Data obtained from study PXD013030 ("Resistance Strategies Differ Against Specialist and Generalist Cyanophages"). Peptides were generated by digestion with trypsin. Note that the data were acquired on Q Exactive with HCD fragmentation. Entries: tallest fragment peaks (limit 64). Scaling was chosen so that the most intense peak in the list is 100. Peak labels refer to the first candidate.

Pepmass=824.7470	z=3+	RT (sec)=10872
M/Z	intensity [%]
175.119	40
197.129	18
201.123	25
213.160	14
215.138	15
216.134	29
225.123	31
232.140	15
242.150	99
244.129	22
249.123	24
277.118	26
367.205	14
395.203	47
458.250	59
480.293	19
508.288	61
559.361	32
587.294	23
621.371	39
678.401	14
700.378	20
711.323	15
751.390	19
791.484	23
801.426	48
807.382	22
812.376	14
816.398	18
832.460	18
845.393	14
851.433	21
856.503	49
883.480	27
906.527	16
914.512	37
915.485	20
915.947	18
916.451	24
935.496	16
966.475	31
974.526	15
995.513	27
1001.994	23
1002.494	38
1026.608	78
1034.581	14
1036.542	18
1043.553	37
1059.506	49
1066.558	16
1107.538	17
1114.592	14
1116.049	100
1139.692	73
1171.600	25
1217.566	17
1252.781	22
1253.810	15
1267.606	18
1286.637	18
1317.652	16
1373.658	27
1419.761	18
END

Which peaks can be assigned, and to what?
m/z 175.119: y1
m/z 559.361: y5
m/z 995.513: y9
m/z 1066.558: y10
m/z 1317.652: y12
m/z 751.390: y14^2+
m/z 851.433: y16^2+
m/z 915.947: y17^2+
m/z 966.475: y18^2+
m/z 1001.994: y19^2+
m/z 1059.506: y20^2+
m/z 1116.049: y21^2+
m/z 242.150: b2
m/z 1107.538: y21-NH3^2+
m/z 225.123: b2-NH3
m/z 916.451: y17^2+ M+1
m/z 1002.494: y19^2+ M+1

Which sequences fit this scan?
LQLDATEAEALNHAYGTN[Deamidated]GILTR, probability 95%

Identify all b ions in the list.
b2.

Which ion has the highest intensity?
The peak at m/z 1116.049 is y21^2+: the last 21 residues (LDATEAEALNHAYGTNGILTR), charge 2+.